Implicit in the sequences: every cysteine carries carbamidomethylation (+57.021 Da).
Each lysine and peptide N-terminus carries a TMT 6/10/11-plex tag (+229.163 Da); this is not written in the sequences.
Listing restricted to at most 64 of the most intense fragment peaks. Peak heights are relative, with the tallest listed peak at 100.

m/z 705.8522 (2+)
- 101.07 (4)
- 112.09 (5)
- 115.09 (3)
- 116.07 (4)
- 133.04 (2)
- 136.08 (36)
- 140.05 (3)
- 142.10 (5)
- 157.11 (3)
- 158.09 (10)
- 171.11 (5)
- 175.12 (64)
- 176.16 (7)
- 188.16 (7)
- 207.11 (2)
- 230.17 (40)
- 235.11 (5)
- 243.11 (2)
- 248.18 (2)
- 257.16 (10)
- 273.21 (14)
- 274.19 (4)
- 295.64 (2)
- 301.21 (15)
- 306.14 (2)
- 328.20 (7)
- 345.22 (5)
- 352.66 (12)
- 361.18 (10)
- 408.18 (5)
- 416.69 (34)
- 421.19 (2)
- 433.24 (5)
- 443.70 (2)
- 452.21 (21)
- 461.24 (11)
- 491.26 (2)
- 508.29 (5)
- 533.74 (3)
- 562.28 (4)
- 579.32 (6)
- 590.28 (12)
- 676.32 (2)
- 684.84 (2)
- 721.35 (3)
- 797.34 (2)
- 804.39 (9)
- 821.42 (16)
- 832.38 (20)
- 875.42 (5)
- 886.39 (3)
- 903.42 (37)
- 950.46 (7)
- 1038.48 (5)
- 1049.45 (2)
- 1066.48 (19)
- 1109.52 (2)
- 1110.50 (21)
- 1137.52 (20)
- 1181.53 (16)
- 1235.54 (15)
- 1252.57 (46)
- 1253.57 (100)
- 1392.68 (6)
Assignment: ACENQAYAVR
Match confidence: secure
Mods: only the fixed ones | Precursor error: -1.8 ppm | Share of listed intensity explained: 59% | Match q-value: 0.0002 | Organism: Nematostella vectensis | Observed mass: 1409.690 Da | Residues the ladder does not order: N4-Q5
Assignments: 175.12 y1, 230.17 tag ion, 903.42 b6, 136.08 imm(Y), 1110.50 y9, 1137.52 b8, 832.38 b5, 1066.48 b7, 821.42 y7, 301.21 b1, 273.21 a1, 590.28 b3, 461.24 b2, 257.16 y2-NH3, 158.09 y1-NH3, 804.39 a5, 950.46 y8, 328.20 y3-NH3, 579.32 y5, 345.22 y3, 235.11 int AY, 112.09 imm(R-NH3), 1038.48 a7, 171.11 int AV, 508.29 y4, 433.24 a2, 875.42 a6, 562.28 a3, 274.19 y2, 101.07 imm(Q), 886.39 b6-NH3, 157.11 y1-H2O, 306.14 int AYA, 207.11 int AY-CO, 491.26 y4-NH3, 1109.52 a8, 243.11 int NQ, 133.04 imm(C(cam)), 1049.45 b7-NH3

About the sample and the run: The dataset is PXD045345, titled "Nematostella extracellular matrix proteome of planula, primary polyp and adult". The sample was prepared from Nematostella vectensis. Sample details: material: decellularized mesoglea (extracellular matrix). The sample was digested using trypsin. Instrument | Q Exactive.